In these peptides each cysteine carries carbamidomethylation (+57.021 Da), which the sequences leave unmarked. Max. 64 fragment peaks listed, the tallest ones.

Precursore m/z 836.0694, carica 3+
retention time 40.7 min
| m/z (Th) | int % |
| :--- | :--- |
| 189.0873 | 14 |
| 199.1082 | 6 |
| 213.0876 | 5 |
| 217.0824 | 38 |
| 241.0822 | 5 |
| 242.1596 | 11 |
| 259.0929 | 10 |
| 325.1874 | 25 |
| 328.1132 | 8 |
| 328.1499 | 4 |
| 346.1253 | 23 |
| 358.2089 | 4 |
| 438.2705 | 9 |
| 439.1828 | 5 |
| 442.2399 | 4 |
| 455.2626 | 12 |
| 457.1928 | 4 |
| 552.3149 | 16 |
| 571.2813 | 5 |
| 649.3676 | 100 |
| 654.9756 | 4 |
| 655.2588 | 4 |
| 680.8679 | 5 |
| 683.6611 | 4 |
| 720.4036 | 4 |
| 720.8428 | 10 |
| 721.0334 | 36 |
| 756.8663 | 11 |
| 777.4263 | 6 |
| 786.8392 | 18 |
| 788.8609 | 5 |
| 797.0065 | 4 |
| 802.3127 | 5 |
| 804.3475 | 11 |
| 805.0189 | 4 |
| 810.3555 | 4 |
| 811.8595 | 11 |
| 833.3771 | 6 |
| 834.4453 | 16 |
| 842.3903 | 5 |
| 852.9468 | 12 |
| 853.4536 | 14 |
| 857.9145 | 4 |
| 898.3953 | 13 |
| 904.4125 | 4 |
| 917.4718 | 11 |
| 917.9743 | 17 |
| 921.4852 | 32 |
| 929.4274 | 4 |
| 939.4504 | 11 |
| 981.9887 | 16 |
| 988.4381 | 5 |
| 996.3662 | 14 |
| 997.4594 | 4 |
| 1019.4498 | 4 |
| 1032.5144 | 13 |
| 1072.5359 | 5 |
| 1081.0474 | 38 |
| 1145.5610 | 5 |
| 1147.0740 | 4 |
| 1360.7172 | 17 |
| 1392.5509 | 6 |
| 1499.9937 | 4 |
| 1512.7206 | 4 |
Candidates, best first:
#1 SEEPTEESEKPLTQSGGAPPPPGGK - secure
PTMs: none
Formula: C106H168N28O42
Mass error: -0.3 ppm
Bonds covered: 15 of 24
Species: Homo sapiens
Observed mass: 2505.186 Da
Order not shown by the fragments: S1-E2, S8-K10, P11-Q14, P22-K25
Peak annotations: 649.37: y7+; 217.08: b2+; 1081.05: y22++; 721.03: y22+++; 921.49: y11+; 325.19: y7++; 346.13: b3+; 1360.72: y15+; 917.97: y19++ isotope; 981.99: y20++; 834.45: y10+; 552.31: y6+; 853.45: y18++ isotope; 189.09: a2+; 1032.51: y21++; 455.26: y5+; 852.95: y18++; 917.47: y19++; 259.09: internal EE; 328.11: b3-H2O+; 199.11: internal PT; 777.43: y9+; 1072.54: y22-NH3++; 1145.56: y23++; 802.31: b7+; 680.87: y15++; 241.08: internal EE-H2O; 655.26: b6-H2O+; 929.43: b18++; 720.40: y8+; 358.21: y4+; 328.15: internal EPT; 457.19: internal EEPT

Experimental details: The biological material was derived from Homo sapiens. Recorded for this sample: strain: U2OS; material: cells; time: 2 h; extract: TiO2 phosphopeptide enrichment; method: SILAC; Q Exactive; fraction: TiO2 round 2, SCX fraction 02. The experiment used HCD for fragmentation.